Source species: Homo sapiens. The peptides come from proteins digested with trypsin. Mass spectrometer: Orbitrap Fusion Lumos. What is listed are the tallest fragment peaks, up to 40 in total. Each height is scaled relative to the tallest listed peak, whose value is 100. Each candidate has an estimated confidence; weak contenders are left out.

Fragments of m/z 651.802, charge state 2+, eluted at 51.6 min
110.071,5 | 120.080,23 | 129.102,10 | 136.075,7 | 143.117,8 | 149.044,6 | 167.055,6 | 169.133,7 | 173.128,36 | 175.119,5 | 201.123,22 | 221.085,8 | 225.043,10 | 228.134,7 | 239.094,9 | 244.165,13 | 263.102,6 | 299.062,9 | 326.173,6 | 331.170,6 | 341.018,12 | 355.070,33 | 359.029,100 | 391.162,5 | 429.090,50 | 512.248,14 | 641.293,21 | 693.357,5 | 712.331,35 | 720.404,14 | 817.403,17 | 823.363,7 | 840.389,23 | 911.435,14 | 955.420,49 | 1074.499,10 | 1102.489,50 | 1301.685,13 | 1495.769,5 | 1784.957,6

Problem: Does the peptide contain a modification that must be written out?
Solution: None.

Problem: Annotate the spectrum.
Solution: 1102.49 -> y9, 955.42 -> y8, 173.13 -> a2, 712.33 -> y6, 120.08 -> imm(F), 840.39 -> y7, 201.12 -> b2, 641.29 -> y5, 512.25 -> y4, 136.08 -> imm(Y), 823.36 -> y7-17, 263.10 -> internal FD, 391.16 -> internal FDQ, 175.12 -> y1

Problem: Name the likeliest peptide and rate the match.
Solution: SLFDQAESSYR [0.99]

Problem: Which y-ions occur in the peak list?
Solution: y1, y4, y5, y6, y7, y8 and y9.